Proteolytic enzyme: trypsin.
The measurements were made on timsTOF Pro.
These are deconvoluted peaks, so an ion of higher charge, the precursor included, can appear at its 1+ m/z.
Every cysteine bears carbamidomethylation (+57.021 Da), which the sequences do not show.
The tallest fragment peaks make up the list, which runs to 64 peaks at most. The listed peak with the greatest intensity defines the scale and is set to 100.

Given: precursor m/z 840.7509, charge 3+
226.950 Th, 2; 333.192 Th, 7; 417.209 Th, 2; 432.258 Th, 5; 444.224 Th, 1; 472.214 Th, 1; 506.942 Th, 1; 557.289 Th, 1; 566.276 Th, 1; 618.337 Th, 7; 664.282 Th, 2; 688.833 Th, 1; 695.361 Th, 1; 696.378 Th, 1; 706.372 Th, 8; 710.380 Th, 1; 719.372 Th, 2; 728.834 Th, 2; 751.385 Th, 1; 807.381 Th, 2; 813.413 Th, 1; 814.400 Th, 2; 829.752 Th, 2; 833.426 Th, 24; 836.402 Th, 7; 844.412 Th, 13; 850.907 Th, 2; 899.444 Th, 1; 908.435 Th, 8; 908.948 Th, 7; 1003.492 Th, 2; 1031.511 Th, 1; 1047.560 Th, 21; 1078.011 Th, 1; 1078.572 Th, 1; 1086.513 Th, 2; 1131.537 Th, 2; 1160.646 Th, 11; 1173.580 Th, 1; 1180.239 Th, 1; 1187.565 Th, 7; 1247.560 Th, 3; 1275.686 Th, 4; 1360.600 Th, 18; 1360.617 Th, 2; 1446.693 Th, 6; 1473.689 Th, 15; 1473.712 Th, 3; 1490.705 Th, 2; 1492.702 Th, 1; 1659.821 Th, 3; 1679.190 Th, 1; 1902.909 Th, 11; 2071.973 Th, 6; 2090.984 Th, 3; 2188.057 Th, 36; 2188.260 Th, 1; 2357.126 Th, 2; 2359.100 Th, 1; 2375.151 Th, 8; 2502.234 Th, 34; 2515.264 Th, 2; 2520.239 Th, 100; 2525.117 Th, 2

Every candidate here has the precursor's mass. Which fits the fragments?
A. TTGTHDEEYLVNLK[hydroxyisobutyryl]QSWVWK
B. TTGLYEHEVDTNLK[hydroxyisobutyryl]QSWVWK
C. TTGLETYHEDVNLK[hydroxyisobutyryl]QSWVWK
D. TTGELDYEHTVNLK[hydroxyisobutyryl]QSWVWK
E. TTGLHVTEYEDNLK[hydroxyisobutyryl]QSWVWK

E

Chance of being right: 90%
Explained peaks:
ion	m/z
precursor	2520.239
b18	2188.057
y6	833.426
y7	1047.560
b12	1360.600
b13	1473.689
b14^2	844.412
b16	1902.909
y8	1160.646
b15^2	908.435
y2	333.192
y4	618.337
b19^2	1187.565
b17-NH3	2071.973
y3	432.258
b13-NH3^2	728.834
b19-NH3	2357.126
b10	1131.537
y10^2	695.361
b10^2	566.276
b7	710.380
int(DNLK[hydroxyisobutyryl])	557.289
b15-H2O^2	899.444